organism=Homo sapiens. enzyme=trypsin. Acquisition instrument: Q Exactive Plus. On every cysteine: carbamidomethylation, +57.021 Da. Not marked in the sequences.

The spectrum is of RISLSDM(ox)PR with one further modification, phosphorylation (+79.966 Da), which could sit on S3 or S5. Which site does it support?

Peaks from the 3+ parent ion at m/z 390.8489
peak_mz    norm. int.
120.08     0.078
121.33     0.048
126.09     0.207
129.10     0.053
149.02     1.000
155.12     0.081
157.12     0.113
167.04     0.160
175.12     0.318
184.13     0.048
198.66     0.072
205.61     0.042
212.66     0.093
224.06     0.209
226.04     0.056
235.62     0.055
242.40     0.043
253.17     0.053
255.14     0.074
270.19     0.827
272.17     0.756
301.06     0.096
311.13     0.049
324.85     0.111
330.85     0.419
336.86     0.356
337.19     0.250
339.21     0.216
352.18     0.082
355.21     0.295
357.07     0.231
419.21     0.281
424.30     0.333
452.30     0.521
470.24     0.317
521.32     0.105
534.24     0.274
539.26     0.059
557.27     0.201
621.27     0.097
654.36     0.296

Localization to S3 is in line with y5 2+ at 311.13 and y5 at 621.27; localization to S5 is not. Answer: S3 (RIS(ph)LSDM(ox)PR).

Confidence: 0.98
Peaks accounted for: {"b2": 270.19, "y2": 272.17, "b4-H3PO4": 452.30, "y1": 175.12, "y4-CH4SO": 470.24, "b6-H3PO4": 654.36, "y3-CH4SO": 355.21, "y3": 419.21, "y4": 534.24, "b3-H3PO4": 339.21, "y5-CH4SO": 557.27, "y5": 621.27, "y2-NH3": 255.14, "b2-NH3": 253.17, "y5 2+": 311.13}